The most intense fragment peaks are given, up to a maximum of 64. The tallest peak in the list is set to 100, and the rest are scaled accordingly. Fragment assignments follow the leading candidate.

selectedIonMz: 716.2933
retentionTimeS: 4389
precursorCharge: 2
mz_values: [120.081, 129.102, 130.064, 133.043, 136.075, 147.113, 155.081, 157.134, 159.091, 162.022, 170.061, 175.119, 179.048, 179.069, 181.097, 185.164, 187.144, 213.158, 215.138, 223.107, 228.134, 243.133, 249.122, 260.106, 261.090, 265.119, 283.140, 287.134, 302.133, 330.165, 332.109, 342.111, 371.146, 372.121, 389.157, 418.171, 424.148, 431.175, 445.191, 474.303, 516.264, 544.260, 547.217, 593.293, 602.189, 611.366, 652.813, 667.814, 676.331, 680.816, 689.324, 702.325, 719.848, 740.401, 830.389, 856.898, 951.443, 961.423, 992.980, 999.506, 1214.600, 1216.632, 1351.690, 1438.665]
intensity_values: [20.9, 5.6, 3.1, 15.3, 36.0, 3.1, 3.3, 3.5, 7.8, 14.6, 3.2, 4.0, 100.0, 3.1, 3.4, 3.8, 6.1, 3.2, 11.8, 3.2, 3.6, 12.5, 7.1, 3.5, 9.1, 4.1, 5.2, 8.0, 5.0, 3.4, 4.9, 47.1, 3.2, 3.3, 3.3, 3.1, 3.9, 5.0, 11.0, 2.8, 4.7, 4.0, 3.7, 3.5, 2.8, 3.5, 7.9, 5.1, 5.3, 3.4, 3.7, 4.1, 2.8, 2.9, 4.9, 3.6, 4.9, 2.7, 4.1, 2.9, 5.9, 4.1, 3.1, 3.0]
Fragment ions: y1 (179.048), y2 (342.111), y4 (602.189), b2 (243.133), b3 (330.165), b4 (445.191), b5 (544.260), b7 (702.325), b8 (830.389), b9 (961.423), a2 (215.138), a5 (516.264), int. QM (260.106), int. ME (261.090), int. SAQ (287.134), int. SDV (302.133), int. ESD (332.109), int. SAQM (418.171), int. ESDV (431.175), C(cam) immonium (133.043), Y immonium (136.075)
Candidate: LESDVSAQMEYC[Carbamidomethyl]
Certainty: 99%
Lower-ranked matches: none close
Modifications: carbamidomethylation on C12 | Molecular formula: C58H90N14O24S2 | Monoisotopic mass: 1430.5694 Da | Intensity explained: 60% | Cleavages seen: 9 of 11 | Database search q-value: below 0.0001 | From protein: Fibrinogen beta chain (FGB, P02675) | Protein positions: 212-223 | Taxon: Homo sapiens | Specificity: one end was not made by the enzyme | Residues the ladder does not order: L1-E2, S6-A7

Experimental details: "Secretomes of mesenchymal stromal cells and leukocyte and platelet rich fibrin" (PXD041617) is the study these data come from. organism=Homo sapiens. Sample conditions: material: L-PRF conditioned medium; extract: conditioned medium, 3 kDa ultrafiltration. Proteolysis was carried out with trypsin. Precursors were fragmented using HCD; instrument: LTQ Orbitrap Elite.